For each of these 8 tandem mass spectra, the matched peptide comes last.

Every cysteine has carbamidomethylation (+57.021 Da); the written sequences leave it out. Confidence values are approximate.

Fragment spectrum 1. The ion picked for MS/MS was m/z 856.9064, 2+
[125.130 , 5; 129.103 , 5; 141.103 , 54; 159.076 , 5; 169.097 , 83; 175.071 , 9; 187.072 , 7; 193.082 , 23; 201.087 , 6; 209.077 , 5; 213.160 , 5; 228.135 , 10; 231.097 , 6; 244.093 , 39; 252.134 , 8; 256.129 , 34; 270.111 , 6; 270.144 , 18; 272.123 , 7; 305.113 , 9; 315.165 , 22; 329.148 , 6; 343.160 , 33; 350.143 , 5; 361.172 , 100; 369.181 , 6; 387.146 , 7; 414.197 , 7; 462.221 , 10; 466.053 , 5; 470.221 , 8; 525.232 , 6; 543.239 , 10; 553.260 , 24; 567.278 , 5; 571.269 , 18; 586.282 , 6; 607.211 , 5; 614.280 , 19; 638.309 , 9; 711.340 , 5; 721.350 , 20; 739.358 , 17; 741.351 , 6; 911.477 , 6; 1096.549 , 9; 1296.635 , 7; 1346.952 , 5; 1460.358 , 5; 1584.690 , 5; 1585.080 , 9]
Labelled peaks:
193.082: y_2 +SS
361.172: y_4 +PA
462.221: y_5 +T
187.072: b_2 +DA
244.093: b_3 +G
343.160: b_4 +V
414.197: b_5 +A
543.239: b_6 +E
614.280: b_7 +A
711.340: b_8 +P
175.071: y_2-H2O
525.232: b_6-H2O
159.076: a_2
315.165: a_4
586.282: a_7
228.135: int. AGV
252.134: int. PAT-H2O
256.129: int. PAS
270.144: int. PAT
272.123: int. AEA
567.278: int. PAPATE
571.269: int. PATEAT
Best candidate: DAGVAEAPAPATEATPASS
Estimated probability: 0.99
Formula: C71H113N19O30
Precursor error: +4.8 ppm
Bond coverage: 10 of 18
Order taken from the database: D1-A2, A9-A14, P16-A17

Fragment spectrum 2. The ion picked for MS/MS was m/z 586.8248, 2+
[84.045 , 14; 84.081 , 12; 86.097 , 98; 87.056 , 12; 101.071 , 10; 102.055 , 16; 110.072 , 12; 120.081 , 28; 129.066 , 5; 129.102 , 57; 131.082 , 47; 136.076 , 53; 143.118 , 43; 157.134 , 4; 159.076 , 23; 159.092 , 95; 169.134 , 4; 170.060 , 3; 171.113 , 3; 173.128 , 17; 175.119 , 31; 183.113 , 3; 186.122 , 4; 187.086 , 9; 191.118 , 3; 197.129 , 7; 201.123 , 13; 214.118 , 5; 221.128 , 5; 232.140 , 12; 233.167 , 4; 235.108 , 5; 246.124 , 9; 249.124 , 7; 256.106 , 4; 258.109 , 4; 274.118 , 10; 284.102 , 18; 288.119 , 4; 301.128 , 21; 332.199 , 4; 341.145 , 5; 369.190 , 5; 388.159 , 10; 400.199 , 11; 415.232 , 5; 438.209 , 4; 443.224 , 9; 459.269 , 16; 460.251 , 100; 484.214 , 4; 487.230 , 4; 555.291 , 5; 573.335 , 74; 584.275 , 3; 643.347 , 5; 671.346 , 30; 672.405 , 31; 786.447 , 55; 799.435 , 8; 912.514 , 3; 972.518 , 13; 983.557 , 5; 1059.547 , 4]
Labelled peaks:
175.119: y_1 +R
460.251: y_4 +PST
573.335: y_5 +L
672.405: y_6 +V
786.447: y_7 +N
972.518: y_8 +W
1059.547: y_9 +S
201.123: b_2 +LS
443.224: y_4-NH3
183.113: b_2-H2O
369.190: b_3-H2O
484.214: b_4-NH3
173.128: a_2
186.122: int. NV-CO
214.118: int. NV
246.124: int. SW-CO
256.106: int. SW-H2O
274.118: int. SW
301.128: int. WN
388.159: int. SWN
400.199: int. WNV
487.230: int. SWNV
86.097: immonium L/I
87.056: immonium N
159.092: immonium W
Best candidate: LSWNVLPSTR
Estimated probability: 0.99
Formula: C53H85N15O15
Precursor error: +0.1 ppm
Bond coverage: 7 of 9
Order taken from the database: P7-T9

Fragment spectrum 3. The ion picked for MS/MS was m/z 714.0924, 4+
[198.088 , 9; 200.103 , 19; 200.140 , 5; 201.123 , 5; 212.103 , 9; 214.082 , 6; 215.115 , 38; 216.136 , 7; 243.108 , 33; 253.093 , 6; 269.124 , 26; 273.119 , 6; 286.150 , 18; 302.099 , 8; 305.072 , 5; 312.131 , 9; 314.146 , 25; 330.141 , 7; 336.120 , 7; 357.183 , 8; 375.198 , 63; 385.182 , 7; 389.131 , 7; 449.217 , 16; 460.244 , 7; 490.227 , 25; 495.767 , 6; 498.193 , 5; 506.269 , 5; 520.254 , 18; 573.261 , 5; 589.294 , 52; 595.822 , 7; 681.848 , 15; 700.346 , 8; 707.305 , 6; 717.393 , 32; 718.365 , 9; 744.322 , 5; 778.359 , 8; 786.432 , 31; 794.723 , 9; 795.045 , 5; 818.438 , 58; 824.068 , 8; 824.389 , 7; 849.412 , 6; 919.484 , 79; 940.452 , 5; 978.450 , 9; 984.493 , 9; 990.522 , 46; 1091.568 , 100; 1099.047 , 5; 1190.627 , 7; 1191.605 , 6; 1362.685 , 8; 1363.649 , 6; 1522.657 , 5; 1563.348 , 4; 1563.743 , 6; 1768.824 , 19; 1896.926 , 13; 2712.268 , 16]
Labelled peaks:
375.198: y_3 +AER
490.227: y_4 +D
589.294: y_5 +V
717.393: y_6 +K
818.438: y_7 +T
919.484: y_8 +T
460.244: y_8 2+
990.522: y_9 +A
495.767: y_9 2+
1091.568: y_10 +T
1190.627: y_11 +V
595.822: y_11 2+
1362.685: y_13 +GD
681.848: y_13 2+
1768.824: y_16 +ENY
1896.926: y_17 +K
984.493: y_18 2+ +A
794.723: y_22 3+
200.103: b_3 +AAG
314.146: b_5 +GG
385.182: b_6 +A
286.150: y_2-H2O
357.183: y_3-H2O
940.452: y_17-NH3 2+
200.140: int. AK
201.123: int. VT
243.108: int. AGGG
273.119: int. GGAS
302.099: int. GED
336.120: int. YGD
389.131: int. SGED
Best candidate: AAGGGASGEDLAKENYGDVTATTKVDAER
Estimated probability: 0.99
Formula: C117H189N35O48
Precursor error: -0.7 ppm
Bond coverage: 17 of 28
Order taken from the database: A1-G3, G8-L11, E14-Y16, G17-D18, A27-R29

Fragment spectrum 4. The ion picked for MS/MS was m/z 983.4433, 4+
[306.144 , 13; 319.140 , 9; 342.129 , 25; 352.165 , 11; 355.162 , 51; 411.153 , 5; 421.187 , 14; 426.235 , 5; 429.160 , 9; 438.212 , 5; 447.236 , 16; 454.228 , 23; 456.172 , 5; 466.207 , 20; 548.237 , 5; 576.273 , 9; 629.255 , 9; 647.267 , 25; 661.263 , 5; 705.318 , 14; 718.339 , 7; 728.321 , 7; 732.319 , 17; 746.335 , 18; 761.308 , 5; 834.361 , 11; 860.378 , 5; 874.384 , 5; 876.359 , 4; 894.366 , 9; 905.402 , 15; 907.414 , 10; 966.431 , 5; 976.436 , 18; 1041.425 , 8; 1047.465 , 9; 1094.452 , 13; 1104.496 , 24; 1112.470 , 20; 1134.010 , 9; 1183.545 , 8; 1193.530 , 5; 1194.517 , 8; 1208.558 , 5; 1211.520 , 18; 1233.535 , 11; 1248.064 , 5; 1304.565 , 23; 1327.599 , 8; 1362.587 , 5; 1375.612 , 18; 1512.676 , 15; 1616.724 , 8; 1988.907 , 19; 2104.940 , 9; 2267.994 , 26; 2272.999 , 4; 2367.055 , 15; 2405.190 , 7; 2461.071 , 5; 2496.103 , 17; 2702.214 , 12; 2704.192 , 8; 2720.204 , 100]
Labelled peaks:
447.236: y_3 +WNK
576.273: y_4 +E
705.318: y_5 +E
834.361: y_6 +E
905.402: y_7 +A
976.436: y_8 +A
1047.465: y_9 +A
1104.496: y_10 +G
1233.535: y_11 +E
1304.565: y_12 +A
1375.612: y_13 +A
1512.676: y_14 +H
1988.907: y_18
1134.010: y_20 2+ +YD
1183.545: y_21 2+ +V
1248.064: y_22 2+ +E
2720.204: y_24 +PQ
907.414: y_24 3+
352.165: b_3 +FGF
466.207: b_4 +N
894.366: b_8
1041.425: b_9 +F
1112.470: b_10 +A
1211.520: b_11 +V
2702.214: y_24-H2O
661.263: b_6-NH3
876.359: b_8-H2O
1094.452: b_10-H2O
1193.530: b_11-H2O
1194.517: b_11-NH3
2272.999: b_20-H2O
438.212: a_4
306.144: int. SFA
319.140: int. GFN
342.129: int. PDE
355.162: int. PQE
429.160: int. PDES
454.228: int. VPQE
456.172: int. NPDE
647.267: int. PDESFA
732.319: int. PQEVYD
Best candidate: FGFNPDESFAVPQEVYDAYNKHAAEGAAAEEEWNK
Estimated probability: 0.99
Formula: C177H244N44O59
Precursor error: -0.1 ppm
Bond coverage: 22 of 34
Order taken from the database: F1-F3, P5-S8, P12-Q13, Y16-D17, A18-K21, W33-K35

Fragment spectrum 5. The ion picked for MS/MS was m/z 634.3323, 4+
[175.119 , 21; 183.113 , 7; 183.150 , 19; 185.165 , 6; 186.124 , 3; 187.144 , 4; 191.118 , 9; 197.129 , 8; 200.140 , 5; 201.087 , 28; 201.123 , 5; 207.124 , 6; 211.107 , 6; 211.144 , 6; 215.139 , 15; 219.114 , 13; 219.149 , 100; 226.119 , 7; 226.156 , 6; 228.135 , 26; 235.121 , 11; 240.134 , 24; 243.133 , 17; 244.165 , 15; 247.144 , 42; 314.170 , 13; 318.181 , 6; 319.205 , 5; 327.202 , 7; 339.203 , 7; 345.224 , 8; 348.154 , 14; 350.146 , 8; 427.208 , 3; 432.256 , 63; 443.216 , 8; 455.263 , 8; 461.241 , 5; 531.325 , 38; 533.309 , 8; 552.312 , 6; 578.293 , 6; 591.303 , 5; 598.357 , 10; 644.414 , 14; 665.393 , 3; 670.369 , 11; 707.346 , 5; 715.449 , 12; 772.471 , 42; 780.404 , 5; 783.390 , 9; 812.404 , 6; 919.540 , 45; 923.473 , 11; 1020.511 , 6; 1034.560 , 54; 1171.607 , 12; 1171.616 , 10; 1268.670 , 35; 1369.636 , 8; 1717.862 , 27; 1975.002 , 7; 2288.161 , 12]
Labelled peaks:
175.119: y_1 +R
345.224: y_3 +AV
432.256: y_4 +S
531.325: y_5 +V
644.414: y_6 +L
715.449: y_7 +A
772.471: y_8 +G
919.540: y_9 +F
1034.560: y_10 +D
1171.616: y_11 +H
1268.670: y_12 +P
780.404: y_15 2+ +FGS
1717.862: y_17 +GT
923.473: y_18 2+ +K
1975.002: y_19 +E
2288.161: y_22 +AEI
812.404: y_23 3+ +F
247.144: b_2 +VF
318.181: b_3 +A
1171.607: b_23-H2O 2+
219.149: a_2
186.124: int. KG
191.118: int. FA-CO
201.087: int. AE
207.124: int. PH-CO
215.139: int. EI-CO
219.114: int. FA
235.121: int. PH
243.133: int. EI
314.170: int. AEI
348.154: int. FAE
350.146: int. PHD
443.216: int. AEIE
461.241: int. FAEI
Best candidate: VFAEIEKGTFGSPHDFGALVSAVR
Estimated probability: 0.99
Formula: C116H176N30O34
Precursor error: +1.4 ppm
Bond coverage: 18 of 23
Order taken from the database: E4-I5, G8-T9, F10-S12, A22-V23

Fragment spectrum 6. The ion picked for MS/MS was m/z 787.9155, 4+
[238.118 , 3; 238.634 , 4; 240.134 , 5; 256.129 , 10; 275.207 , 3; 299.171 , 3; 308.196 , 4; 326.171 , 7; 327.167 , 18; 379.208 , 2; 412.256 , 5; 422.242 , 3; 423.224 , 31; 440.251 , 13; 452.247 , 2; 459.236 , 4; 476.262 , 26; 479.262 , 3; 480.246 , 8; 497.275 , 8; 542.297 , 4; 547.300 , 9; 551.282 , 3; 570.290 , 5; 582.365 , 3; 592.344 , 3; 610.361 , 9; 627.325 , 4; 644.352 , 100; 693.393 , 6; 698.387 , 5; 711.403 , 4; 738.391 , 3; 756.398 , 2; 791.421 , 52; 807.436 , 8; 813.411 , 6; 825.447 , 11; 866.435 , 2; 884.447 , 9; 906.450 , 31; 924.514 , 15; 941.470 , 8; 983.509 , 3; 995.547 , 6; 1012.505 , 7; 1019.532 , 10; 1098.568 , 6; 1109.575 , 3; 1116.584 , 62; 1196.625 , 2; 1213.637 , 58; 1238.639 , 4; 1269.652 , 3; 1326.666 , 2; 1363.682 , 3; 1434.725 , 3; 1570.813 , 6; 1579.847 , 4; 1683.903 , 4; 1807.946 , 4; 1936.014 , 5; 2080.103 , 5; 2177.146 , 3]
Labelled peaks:
379.208: y_3 +FGR
476.262: y_4 +P
238.634: y_4 2+
547.300: y_5 +A
644.352: y_6 +P
791.421: y_7 +F
906.450: y_8 +D
1019.532: y_9 +L
1116.584: y_10 +P
1213.637: y_11 +P
256.129: b_3 +SPA
327.167: b_4 +A
440.251: b_5 +L
497.275: b_6 +G
610.361: b_7 +L
711.403: b_8 +T
825.447: b_9 +N
924.514: b_10 +V
995.547: b_11 +A
1238.639: b_14 +GGE
1579.847: b_17 +KVN
1807.946: b_19 +ID
1936.014: b_21 +AG
459.236: y_4-NH3
627.325: y_6-NH3
1098.568: y_10-H2O
238.118: b_3-H2O
422.242: b_5-H2O
479.262: b_6-H2O
592.344: b_7-H2O
693.393: b_8-H2O
807.436: b_9-H2O
299.171: a_4
412.256: a_5
582.365: a_7
240.134: int. PAA
308.196: int. PPL
326.171: int. PLD
423.224: int. PPLD
570.290: int. PPLDF
Best candidate: SPAALGLTNVAGGEKVNIDAGPPLDFPAPFGR
Estimated probability: 0.99
Formula: C142H222N38O43
Precursor error: -0.8 ppm
Bond coverage: 21 of 31
Order taken from the database: S1-A3, G12-E14, K15-N17, I18-D19, A20-G21, F30-R32

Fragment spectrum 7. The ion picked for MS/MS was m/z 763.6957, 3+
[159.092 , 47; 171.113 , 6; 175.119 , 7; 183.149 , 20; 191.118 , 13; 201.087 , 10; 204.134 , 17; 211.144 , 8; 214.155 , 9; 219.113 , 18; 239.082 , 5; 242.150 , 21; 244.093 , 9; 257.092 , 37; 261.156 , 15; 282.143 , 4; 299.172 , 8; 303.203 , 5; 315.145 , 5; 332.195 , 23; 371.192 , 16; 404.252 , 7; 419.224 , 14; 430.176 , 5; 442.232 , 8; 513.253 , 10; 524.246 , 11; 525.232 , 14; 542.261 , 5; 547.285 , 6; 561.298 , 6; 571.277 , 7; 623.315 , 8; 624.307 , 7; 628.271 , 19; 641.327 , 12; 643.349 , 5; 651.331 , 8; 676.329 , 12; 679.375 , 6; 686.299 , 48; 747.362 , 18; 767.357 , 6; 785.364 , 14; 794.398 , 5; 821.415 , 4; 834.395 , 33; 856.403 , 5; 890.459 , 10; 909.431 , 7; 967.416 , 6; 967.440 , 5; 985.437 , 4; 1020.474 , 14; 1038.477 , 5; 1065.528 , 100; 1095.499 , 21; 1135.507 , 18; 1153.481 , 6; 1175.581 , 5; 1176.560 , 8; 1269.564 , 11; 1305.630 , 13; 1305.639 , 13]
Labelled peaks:
204.134: y_2 +GK
261.156: y_3 +G
332.195: y_4 +A
419.224: y_5 +S
547.285: y_6 +Q
676.329: y_7 +E
747.362: y_8 +A
834.395: y_9 +S
1020.474: y_10 +W
1135.507: y_11 +D
299.172: b_3 +QGL
542.261: b_5 +QD
641.327: b_6 +V
282.143: b_3-NH3
524.246: b_5-H2O
525.232: b_5-NH3
623.315: b_6-H2O
624.307: b_6-NH3
821.415: b_8-H2O
430.176: int. WQD
628.271: int. PTWQD
159.092: immonium W
Best candidate: QGLQDVPTWQDWSAEQSAGGK via the M+1 peak
Estimated probability: 0.90
Formula: C99H146N28O35
Bond coverage: 13 of 20
Order taken from the database: Q1-L3, Q4-D5, P7-Q10, G20-K21

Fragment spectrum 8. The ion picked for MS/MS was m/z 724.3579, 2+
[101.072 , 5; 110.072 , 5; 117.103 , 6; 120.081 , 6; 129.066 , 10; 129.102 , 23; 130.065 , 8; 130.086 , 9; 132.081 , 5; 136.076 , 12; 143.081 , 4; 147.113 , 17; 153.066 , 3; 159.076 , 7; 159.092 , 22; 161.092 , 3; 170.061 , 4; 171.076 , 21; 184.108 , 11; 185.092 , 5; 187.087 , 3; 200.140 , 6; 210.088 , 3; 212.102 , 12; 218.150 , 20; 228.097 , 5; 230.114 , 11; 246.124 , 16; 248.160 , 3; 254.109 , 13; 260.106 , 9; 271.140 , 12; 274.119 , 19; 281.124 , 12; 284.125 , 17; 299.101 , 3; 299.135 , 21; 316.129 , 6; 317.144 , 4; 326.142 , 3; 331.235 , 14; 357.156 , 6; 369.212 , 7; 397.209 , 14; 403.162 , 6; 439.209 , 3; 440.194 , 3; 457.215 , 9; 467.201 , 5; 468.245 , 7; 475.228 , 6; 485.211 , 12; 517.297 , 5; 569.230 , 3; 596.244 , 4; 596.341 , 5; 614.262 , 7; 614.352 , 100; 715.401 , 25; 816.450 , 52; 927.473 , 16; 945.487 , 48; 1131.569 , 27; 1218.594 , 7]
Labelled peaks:
147.113: y_1 +K
218.150: y_2 +A
331.235: y_3 +I
517.297: y_5 +GE
614.352: y_6 +P
715.401: y_7 +T
816.450: y_8 +T
945.487: y_9 +E
1131.569: y_10 +W
1218.594: y_11 +S
129.066: b_2 +AG
230.114: b_3 +T
317.144: b_4 +S
129.102: y_1-H2O
130.086: y_1-NH3
200.140: y_2-H2O
596.341: y_6-H2O
927.473: y_9-H2O
212.102: b_3-H2O
299.135: b_4-H2O
485.211: b_5-H2O
614.262: b_6-H2O
101.072: a_2
159.076: int. GT
246.124: int. SW-CO
274.119: int. SW
284.125: int. PGE
316.129: int. WE
397.209: int. PGEI
403.162: int. SWE
468.245: int. PGEIA
159.092: immonium W
Best candidate: AGTSWETTPGEIAK
Estimated probability: 0.99
Formula: C63H98N16O23
Precursor error: +1.5 ppm
Bond coverage: 11 of 13
Order taken from the database: A1-G2, G10-E11

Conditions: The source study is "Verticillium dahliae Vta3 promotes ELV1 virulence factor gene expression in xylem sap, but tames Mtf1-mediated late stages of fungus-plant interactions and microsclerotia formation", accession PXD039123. The origin of the sample is Verticillium dahliae JR2. Peptides were generated by digestion with trypsin. For these measurements the instrument was Q Exactive HF. Fragments with a clear isotope pattern were recalculated as singly charged ions.